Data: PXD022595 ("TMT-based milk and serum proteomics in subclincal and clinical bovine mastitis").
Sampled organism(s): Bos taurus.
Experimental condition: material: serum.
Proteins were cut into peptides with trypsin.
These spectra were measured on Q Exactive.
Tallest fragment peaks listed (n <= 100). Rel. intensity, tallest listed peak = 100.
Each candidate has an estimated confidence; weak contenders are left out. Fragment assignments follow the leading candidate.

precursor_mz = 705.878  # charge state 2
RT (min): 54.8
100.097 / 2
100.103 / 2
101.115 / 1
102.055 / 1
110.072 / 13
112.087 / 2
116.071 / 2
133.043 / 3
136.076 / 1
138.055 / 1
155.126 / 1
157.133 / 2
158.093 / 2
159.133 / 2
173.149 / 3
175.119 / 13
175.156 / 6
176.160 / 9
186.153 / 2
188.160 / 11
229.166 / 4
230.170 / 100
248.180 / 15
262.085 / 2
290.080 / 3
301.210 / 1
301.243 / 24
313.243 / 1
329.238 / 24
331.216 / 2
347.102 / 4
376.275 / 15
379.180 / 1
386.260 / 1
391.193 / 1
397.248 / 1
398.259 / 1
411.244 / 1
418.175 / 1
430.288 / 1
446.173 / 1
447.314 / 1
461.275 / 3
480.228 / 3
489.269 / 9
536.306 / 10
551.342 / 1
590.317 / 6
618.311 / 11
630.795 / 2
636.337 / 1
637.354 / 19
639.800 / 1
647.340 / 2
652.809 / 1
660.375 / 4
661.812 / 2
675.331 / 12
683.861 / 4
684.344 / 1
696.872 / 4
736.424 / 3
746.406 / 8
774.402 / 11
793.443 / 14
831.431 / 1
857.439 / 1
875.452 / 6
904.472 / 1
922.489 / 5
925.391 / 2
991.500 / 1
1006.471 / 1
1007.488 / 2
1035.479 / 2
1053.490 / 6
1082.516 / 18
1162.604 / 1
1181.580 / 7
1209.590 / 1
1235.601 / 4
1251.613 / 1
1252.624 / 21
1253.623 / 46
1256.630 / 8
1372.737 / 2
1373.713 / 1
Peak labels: 376.275 -> y1, 536.306 -> y2, 637.354 -> y3, 736.424 -> y4, 793.443 -> y5, 922.489 -> y6, 1082.516 -> y7, 329.238 -> b1, 489.269 -> b2, 618.311 -> b3, 675.331 -> b4, 774.402 -> b5, 875.452 -> b6, 1035.479 -> b7, 904.472 -> y6-H2O, 857.439 -> b6-H2O, 301.243 -> a1, 461.275 -> a2, 590.317 -> a3, 647.340 -> a4, 746.406 -> a5, 1007.488 -> a7, 696.872 -> precursor-H2O^2, 347.102 -> int. C[+57.0215]EG, 418.175 -> int. GVTC[+57.0215], 446.173 -> int. C[+57.0215]EGV, 102.055 -> immonium E, 133.043 -> immonium C(cam), 230.170 -> whole tag
Likeliest peptide: [+229.1629]-VC[+57.0215]EGVTC[+57.0215]K[+229.1629], near certain, 99%
Elemental formula: C53[13C]8H105N13[15N]2O18S2
Calculated monoisotopic mass: 1409.7413 Da
Intensity explained: 57%
Backbone bonds with an ion: 7 of 7
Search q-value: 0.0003
Source protein: Complement component 5 (C5, A0A0F6QMJ3)
Protein's organism: Bos taurus
Neutral mass: 1409.741 Da